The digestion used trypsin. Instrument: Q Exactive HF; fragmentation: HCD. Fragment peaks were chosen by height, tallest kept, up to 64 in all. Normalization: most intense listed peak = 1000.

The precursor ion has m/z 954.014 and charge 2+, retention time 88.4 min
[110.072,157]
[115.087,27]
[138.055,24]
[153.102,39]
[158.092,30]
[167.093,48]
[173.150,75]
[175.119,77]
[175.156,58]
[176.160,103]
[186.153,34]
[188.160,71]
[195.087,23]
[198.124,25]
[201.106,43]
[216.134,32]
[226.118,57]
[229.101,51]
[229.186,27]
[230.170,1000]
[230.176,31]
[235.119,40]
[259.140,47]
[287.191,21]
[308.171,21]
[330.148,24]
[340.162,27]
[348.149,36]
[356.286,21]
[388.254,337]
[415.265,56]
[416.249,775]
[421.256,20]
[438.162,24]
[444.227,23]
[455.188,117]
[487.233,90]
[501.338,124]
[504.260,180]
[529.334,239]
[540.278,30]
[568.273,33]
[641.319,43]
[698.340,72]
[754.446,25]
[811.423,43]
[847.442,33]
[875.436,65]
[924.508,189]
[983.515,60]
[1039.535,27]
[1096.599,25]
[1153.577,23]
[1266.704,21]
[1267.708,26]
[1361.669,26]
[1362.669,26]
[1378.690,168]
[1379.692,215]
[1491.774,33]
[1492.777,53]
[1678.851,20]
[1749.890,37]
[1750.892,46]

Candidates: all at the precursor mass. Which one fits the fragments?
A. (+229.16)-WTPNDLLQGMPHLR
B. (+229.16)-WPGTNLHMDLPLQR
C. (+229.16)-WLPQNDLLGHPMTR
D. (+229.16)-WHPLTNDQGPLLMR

C - (+229.16)-WLPQNDLLGHPMTR. Matches (b and y ions) = 3 for A, 4 for B, 16 for C and 3 for D.

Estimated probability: 99%
Fragment ions: 110.07 imm H; 158.09 y1-17; 167.09 internal GH-28; 175.12 y1; 195.09 internal GH; 198.12 internal PQ-28; 201.11 internal PM-28; 226.12 internal PQ; 229.10 internal PM; 230.17 whole tag; 235.12 internal HP; 259.14 y2-17; 308.17 internal LGH; 330.15 internal PMT; 340.16 internal PQN; 388.25 a1; 416.25 b1; 421.26 internal LLGH; 455.19 internal PQND; 487.23 y4-17; 501.34 a2; 504.26 y4; 529.33 b2; 568.27 internal PQNDL; 641.32 y5; 698.34 y6; 754.45 b4; 811.42 y7; 924.51 y8; 983.52 b6; 1039.54 y9; 1096.60 b7; 1153.58 y10; 1266.70 b9; 1267.71 b9 13C; 1361.67 y12-17; 1362.67 y12-17 13C; 1378.69 y12; 1379.69 y12 13C; 1491.77 y13; 1492.78 y13 13C